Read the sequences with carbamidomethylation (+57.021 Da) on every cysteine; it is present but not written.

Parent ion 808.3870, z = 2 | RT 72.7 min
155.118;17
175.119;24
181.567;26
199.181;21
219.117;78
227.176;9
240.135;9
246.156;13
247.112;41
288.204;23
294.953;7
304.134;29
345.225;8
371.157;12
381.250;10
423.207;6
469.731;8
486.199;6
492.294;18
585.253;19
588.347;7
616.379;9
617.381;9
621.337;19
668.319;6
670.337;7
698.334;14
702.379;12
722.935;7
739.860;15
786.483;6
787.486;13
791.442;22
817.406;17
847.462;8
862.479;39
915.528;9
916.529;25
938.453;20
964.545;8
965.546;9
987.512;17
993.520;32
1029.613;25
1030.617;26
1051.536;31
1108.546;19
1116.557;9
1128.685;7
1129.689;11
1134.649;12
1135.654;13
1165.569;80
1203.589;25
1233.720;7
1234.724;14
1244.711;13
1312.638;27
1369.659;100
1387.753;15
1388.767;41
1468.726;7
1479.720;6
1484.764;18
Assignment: M[Oxidation]VGFGDMAK[Acetyl]EFVAR
Probability: 0.99
Other candidates: nothing close
Modifications: oxidation on M1 and acetylation on K9
Formula: C71H110N18O21S2
Calculated mass: 1614.7534 Da
Cleavages seen: 13 of 13
Termini: one end was not made by the enzyme
Residues whose order the peaks leave open: none
What each peak is: 1369.659 [y12] | 1165.569 [y10] | 219.117 [a2] | 247.112 [b2] | 862.479 [y7] | 993.520 [y8] | 304.134 [b3] | 1312.638 [y11] | 175.119 [y1] | 791.442 [y6] | 1108.546 [y9] | 621.337 [y5] | 492.294 [y4] | 246.156 [y2] | 240.135 [b3-CH4SO] | 345.225 [y3] | 1468.726 [y13]

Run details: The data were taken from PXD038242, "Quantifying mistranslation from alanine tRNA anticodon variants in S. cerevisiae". The sample was obtained from Saccharomyces cerevisiae. The sample: material: cells; medium: medium lacking leucine and uracil. Peptides were produced with trypsin as the protease. Recorded with HCD fragmentation (instrument: Orbitrap Eclipse).